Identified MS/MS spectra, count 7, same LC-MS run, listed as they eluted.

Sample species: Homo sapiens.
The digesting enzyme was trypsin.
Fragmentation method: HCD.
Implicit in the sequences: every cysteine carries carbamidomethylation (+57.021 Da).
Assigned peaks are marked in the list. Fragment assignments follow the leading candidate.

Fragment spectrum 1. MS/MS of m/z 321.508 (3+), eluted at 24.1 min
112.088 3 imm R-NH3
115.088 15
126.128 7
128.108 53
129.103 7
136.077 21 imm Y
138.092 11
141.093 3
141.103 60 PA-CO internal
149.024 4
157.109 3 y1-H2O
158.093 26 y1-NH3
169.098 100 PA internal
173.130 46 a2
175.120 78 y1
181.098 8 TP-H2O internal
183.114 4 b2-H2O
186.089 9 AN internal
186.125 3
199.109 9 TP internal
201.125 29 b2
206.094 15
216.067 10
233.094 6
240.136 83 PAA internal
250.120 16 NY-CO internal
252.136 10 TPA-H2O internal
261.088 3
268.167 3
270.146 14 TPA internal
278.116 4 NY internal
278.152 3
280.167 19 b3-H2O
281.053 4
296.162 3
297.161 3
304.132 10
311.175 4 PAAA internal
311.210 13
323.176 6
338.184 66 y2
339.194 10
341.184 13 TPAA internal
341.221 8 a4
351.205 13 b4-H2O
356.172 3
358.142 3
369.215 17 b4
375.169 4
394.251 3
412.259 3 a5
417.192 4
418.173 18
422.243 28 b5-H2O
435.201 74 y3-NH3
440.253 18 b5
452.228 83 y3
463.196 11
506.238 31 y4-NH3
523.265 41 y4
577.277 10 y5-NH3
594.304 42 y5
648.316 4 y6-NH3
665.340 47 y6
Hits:
1. VTPAAANYR - 0.99
Monoisotopic mass: 961.4981 Da | Explained intensity: 81%

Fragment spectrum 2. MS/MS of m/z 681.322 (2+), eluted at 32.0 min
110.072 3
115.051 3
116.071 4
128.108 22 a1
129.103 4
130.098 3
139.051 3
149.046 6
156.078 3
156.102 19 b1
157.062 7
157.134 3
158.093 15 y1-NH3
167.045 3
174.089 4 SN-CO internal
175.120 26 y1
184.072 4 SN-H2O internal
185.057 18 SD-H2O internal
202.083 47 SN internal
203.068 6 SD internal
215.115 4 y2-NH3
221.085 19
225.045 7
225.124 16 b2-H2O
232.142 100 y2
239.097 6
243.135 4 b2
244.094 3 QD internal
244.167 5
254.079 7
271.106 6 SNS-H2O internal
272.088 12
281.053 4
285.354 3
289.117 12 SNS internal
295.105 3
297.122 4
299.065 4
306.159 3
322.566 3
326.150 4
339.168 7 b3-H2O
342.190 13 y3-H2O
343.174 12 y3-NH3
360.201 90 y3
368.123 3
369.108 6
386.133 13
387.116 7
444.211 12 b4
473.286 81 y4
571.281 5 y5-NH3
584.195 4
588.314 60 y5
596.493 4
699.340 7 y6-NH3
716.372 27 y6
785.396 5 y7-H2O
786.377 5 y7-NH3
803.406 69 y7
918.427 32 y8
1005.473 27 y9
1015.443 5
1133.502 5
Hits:
1. [Acetyl]-LSNSDSQDIQGR - 0.99
Monoisotopic mass: 1360.6219 Da | Explained intensity: 82%

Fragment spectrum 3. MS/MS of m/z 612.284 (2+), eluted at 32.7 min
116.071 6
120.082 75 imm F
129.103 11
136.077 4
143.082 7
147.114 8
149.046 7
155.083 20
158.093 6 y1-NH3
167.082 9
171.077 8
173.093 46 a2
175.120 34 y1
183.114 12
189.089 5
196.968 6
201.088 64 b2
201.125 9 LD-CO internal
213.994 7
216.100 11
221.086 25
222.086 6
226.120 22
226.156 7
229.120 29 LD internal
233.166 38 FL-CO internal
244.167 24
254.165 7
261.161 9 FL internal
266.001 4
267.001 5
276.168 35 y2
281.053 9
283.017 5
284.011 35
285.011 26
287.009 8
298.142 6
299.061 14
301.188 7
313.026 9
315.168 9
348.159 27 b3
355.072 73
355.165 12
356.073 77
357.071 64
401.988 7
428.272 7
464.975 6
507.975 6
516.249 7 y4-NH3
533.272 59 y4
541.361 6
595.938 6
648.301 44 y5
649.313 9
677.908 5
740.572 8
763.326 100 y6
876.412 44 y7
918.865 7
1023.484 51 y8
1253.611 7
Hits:
1. AEFLDDQETR - 0.99
Monoisotopic mass: 1222.5466 Da | Explained intensity: 51%

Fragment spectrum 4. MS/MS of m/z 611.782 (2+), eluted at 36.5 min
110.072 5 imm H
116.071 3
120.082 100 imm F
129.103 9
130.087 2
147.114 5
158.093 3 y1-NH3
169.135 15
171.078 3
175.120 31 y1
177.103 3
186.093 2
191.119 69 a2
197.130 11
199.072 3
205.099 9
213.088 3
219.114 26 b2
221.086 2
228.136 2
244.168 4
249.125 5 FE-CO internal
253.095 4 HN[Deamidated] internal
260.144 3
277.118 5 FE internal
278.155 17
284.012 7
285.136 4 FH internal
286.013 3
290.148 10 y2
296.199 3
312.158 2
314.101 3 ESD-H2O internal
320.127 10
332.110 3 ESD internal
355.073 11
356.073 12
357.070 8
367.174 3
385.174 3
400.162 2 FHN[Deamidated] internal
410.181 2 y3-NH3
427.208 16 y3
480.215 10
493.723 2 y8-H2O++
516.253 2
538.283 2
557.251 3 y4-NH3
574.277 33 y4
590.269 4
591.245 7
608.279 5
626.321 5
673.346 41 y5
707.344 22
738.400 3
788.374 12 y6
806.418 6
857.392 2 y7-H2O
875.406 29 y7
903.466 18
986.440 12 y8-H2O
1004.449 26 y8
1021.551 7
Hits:
1. AFESDVFHN[Deamidated]R - 0.99
Monoisotopic mass: 1221.5415 Da | Explained intensity: 64%

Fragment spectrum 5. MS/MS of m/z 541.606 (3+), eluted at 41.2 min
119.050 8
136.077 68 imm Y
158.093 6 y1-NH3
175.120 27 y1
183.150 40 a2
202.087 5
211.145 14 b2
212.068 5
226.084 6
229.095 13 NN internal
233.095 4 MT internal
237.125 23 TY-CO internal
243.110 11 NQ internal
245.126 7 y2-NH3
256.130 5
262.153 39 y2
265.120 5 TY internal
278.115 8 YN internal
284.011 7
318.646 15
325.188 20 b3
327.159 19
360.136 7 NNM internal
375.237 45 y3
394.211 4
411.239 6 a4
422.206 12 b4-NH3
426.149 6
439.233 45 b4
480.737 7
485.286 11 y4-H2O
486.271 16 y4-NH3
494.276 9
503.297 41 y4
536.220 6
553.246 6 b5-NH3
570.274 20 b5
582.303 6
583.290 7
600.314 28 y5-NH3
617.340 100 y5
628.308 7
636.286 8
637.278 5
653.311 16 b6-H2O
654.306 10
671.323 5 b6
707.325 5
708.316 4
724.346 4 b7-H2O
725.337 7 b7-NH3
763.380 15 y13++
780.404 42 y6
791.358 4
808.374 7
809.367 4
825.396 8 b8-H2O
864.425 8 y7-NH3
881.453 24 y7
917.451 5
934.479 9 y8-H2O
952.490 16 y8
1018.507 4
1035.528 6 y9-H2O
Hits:
1. PINNMTATYNQLSR - 0.99
Monoisotopic mass: 1621.7882 Da | Explained intensity: 82%

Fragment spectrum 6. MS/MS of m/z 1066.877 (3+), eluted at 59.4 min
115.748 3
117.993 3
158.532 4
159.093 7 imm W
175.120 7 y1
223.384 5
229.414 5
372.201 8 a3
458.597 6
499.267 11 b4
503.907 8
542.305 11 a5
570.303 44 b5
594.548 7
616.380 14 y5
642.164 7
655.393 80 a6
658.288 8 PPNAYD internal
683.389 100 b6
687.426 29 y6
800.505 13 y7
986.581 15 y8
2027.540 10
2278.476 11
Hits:
1. RNEVAIPPNAYDESWGQDGIWIASQLLR - 0.90
Monoisotopic mass: 3197.5894 Da | Explained intensity: 83%

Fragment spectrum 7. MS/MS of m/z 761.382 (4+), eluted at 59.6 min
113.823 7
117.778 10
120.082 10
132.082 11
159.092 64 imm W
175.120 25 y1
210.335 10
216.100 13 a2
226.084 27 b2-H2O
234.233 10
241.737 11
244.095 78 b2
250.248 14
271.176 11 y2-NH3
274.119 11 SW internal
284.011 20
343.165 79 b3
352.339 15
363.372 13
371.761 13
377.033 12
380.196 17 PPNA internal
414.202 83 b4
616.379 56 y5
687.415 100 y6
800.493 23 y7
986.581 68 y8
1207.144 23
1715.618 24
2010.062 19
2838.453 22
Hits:
1. NEVAIPPNAYDESWGQDGIWIASQLLR - 0.90
Monoisotopic mass: 3041.4883 Da | Explained intensity: 73%